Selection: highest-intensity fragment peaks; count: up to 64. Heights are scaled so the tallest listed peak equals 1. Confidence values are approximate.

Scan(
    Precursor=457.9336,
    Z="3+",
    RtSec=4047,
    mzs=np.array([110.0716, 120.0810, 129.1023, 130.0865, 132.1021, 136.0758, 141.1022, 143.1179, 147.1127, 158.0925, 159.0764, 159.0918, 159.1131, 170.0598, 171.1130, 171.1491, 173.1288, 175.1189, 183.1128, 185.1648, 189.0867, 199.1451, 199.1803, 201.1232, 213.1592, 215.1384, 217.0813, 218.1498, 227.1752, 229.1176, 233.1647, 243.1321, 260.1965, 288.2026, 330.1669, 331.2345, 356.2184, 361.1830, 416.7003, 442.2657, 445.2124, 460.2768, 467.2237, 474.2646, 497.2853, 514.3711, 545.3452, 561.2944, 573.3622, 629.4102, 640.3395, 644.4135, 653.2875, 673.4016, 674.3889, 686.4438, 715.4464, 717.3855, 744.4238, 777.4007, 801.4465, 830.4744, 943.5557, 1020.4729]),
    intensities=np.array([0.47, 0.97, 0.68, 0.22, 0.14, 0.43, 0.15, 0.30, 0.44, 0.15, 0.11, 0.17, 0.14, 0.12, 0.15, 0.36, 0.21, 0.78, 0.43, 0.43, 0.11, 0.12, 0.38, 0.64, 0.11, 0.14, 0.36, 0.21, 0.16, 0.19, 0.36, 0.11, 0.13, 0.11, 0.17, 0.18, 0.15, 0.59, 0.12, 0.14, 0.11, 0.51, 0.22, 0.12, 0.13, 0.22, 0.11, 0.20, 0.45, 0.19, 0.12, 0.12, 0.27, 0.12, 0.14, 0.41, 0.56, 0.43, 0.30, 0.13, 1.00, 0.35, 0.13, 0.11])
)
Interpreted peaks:
158.0925	y1-17
175.1189	y1
185.1648	a2
213.1592	b2
288.2026	y2
545.3452	y4
717.3855	y6
830.4744	y7
943.5557	y8
Interpretation: IVSEILGDEKLR (90%)
Molecular formula: C60H106N16O20
Theoretical neutral mass: 1370.7769 Da
Mass error: +1.5 ppm
Share of listed intensity explained: 15%
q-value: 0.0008
Protein's organism: Tenebrio molitor

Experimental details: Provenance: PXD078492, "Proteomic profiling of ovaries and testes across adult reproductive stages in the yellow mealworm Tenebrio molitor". The sample was obtained from Tenebrio molitor. Conditions of this sample: material: ovary; time: 1 days post-eclosion. Protease for the digest: trypsin. The instrument was Q Exactive HF, and the fragmentation method was HCD.